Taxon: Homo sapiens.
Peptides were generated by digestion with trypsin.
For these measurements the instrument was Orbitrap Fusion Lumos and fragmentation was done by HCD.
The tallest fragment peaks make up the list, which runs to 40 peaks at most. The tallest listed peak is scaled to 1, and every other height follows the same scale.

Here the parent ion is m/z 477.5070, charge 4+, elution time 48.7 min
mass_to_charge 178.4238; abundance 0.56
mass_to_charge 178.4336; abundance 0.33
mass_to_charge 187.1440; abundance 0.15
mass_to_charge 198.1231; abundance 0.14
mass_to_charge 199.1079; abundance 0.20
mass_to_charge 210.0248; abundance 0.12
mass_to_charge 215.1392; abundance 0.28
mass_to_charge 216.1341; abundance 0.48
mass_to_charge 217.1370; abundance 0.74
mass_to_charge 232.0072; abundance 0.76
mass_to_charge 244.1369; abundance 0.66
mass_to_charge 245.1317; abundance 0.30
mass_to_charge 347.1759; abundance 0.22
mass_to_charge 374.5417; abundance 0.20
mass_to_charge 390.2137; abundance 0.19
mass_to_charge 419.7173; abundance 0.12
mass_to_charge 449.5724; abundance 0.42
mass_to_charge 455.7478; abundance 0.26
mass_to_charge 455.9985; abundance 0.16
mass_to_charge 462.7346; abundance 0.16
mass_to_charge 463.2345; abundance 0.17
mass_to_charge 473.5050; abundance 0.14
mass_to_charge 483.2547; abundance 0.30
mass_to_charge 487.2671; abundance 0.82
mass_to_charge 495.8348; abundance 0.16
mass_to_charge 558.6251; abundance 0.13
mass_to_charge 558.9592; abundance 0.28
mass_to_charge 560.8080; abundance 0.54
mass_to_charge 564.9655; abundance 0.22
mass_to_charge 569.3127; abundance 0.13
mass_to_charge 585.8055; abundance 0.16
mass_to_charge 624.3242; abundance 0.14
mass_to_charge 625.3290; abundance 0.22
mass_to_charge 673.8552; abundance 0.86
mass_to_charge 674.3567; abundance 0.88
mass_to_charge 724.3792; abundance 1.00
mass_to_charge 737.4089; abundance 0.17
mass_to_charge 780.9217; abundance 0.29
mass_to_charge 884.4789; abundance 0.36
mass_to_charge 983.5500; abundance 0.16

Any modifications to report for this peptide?
None.

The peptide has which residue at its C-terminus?
Lysine, symbol K.

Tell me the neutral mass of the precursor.
The expression (m/z − 1.00728) × 4 evaluates to 1905.999 Da.

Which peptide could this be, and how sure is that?
#1 SKMLTPEHVFIHPGWK [0.99]

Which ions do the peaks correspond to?
390.2137  y_3
487.2671  y_4
244.1369  y_4^2
624.3242  y_5
737.4089  y_6
884.4789  y_7
983.5500  y_8
560.8080  y_9^2
625.3290  y_10^2
673.8552  y_11^2
449.5724  y_11^3
724.3792  y_12^2
483.2547  y_12^3
780.9217  y_13^2
455.7478  y_15^4
216.1341  b_2
347.1759  b_3
462.7346  b_8^2
585.8055  b_10^2
198.1231  b_2-H2O
199.1079  b_2-NH3
187.1440  internal LT-CO
215.1392  internal LT
217.1370  internal ML-CO
245.1317  internal ML
455.9985  y_15^4 iso1
463.2345  b_8^2 iso1
674.3567  y_11^2 iso1